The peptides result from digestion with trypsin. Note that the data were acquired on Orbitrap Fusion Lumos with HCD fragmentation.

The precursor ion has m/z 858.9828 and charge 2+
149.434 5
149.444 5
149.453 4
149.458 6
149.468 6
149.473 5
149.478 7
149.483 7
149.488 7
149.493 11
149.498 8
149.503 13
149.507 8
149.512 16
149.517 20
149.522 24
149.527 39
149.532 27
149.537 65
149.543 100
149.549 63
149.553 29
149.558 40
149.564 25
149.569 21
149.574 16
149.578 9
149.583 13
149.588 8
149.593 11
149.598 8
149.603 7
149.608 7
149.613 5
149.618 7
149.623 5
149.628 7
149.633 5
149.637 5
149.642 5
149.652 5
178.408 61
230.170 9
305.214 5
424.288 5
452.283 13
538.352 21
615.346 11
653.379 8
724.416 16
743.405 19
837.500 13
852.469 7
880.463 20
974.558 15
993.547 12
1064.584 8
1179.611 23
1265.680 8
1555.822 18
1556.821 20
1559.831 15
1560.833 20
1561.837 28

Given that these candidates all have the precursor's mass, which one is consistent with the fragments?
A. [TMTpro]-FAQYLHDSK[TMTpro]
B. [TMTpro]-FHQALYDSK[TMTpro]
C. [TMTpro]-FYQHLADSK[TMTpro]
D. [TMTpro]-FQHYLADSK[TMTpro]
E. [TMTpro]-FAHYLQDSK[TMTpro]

Option C, [TMTpro]-FYQHLADSK[TMTpro]. For the b and y ions, the match counts are 6 for A, 6 for B, 13 for C, 10 for D and 6 for E.

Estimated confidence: 0.99
Marked peaks: b7 (1179.611), y2 (538.352), b4 (880.463), b3 (743.405), y4 (724.416), y6 (974.558), b1 (452.283), y5 (837.500), b5 (993.547), b2 (615.346), b6 (1064.584), y3 (653.379), y8 (1265.680), a4 (852.469), a1 (424.288), cleaved tag (305.214)